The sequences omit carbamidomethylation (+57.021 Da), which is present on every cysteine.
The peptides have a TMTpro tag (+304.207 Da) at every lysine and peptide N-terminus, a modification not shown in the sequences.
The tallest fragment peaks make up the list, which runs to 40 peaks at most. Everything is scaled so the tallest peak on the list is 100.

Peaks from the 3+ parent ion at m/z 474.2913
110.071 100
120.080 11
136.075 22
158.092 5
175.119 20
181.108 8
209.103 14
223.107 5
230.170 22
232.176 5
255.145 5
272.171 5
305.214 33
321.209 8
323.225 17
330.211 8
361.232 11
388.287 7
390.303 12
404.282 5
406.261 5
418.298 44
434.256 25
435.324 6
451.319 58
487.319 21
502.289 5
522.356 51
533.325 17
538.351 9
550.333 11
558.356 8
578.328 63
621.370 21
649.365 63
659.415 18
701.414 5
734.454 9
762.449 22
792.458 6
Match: LCAIHAK - high
Modified residues: only the fixed ones
Precursor mass error: +0.2 ppm
Share of listed intensity explained: 68%
Bond coverage: 6 of 6
Peak labels:
451.319  y(1)
522.356  y(2)
659.415  y(3)
330.211  y(3)++
502.289  y(6)++
418.298  b(1)
578.328  b(2)
649.365  b(3)
762.449  b(4)
390.303  a(1)
550.333  a(2)
621.370  a(3)
734.454  a(4)
181.108  internal HA-CO
209.103  internal HA
110.071  imm(H)
305.214  whole tag

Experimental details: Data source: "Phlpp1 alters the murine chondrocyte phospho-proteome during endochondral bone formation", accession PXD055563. Organism: Mus musculus. Sample details: material: chondrocytes; extract: total protein (unenriched); fraction: 05. The protease here was trypsin. Acquisition was done on Orbitrap Fusion Lumos.